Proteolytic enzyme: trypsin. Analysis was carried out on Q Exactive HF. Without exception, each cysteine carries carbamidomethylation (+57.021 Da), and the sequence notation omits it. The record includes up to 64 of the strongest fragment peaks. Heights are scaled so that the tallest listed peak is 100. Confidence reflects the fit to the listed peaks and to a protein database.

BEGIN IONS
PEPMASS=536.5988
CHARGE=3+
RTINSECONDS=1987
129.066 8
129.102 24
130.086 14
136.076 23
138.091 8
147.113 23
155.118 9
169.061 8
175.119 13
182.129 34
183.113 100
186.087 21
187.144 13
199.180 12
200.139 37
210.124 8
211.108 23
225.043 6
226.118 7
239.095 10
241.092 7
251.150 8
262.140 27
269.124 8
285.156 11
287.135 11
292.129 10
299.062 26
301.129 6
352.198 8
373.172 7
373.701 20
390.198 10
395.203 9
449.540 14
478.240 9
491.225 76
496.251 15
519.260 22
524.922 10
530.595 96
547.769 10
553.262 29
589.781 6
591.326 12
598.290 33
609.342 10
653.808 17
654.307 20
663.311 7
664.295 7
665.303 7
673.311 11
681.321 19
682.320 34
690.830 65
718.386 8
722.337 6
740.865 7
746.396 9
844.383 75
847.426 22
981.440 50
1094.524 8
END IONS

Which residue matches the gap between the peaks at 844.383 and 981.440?
A residue mass of 137.059, that of histidine (H), matches the observed gap of 137.057.

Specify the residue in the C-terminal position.
That is lysine (K).

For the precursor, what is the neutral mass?
It comes to 1606.775 Da, via (m/z − 1.00728) × 3.

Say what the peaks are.
147.113: y1; 262.140: y2; 390.198: y3; 553.262: y4; 681.321: y5; 844.383: y6; 981.440: y7; 491.225: y7++; 1094.524: y8; 547.769: y8++; 598.290: y9++; 690.830: y11++; 285.156: b3; 129.102: y1-H2O; 130.086: y1-NH3; 373.172: y3-NH3; 663.311: y5-H2O; 664.295: y5-NH3; 589.781: y9-NH3++; 653.808: y10-NH3++; 682.320: y11-NH3++; 210.124: b2-H2O; 211.108: b2-NH3; 395.203: b4-H2O; 496.251: b5-H2O; 746.396: b7-H2O; 373.701: b7-H2O++; 519.260: b9-H2O++; 722.337: b12-H2O++; 200.139: a2; 530.595: prec-H2O+++; 186.087: int. GQ; 251.150: int. IH; 269.124: int. GQT-H2O; 287.135: int. GQT; 292.129: int. YQ; 301.129: int. HY; 352.198: int. TIH; 136.076: Imm-Y; 654.307: y10-NH3++ isotope

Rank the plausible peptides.
QVGQTIHYQYQDK
Est. probability: 99%
Other candidates: none close